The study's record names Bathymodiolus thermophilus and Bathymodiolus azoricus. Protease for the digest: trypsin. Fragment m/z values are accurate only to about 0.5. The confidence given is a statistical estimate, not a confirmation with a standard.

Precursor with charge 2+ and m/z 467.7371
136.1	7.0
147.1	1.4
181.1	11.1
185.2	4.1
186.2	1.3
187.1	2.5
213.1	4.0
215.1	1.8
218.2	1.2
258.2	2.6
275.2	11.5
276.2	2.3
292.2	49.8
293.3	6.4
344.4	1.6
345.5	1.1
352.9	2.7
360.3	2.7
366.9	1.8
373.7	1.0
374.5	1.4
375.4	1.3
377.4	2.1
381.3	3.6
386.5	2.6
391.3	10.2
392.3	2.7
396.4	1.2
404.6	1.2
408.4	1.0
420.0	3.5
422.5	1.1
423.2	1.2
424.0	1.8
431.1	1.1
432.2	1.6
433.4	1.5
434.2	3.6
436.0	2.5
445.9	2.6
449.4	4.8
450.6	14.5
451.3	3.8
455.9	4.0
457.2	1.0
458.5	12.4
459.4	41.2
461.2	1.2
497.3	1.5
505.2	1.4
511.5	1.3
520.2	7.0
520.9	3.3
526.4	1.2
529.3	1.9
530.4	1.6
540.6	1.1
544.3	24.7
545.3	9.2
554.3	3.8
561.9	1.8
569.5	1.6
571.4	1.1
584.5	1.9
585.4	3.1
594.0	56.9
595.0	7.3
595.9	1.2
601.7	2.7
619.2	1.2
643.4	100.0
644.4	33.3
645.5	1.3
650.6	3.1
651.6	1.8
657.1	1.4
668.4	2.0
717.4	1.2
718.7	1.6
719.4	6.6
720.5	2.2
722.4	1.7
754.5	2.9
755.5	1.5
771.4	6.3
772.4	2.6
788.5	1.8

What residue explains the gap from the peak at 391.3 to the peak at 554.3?
The separation is 163.0, consistent with tyrosine (Y) at residue mass 163.1.

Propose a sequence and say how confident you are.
{"YQVYYAK": "near certain, 99%"}

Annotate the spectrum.
| m/z | ion |
|---|---|
| 275.2 | b2-17 |
| 292.2 | b2 |
| 381.3 | y3 |
| 391.3 | b3 |
| 392.3 | b3 M+1 |
| 544.3 | y4 |
| 545.3 | y4 M+1 |
| 554.3 | b4 |
| 643.4 | y5 |
| 644.4 | y5 M+1 |
| 754.5 | y6-17 |
| 755.5 | y6-17 M+1 |

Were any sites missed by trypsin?
No missed cleavages.

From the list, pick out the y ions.
y3, y4 and y5.

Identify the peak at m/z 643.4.
m/z 643.4 is assigned as y5, that is, the last 5 residues (VYYAK), charge 1+.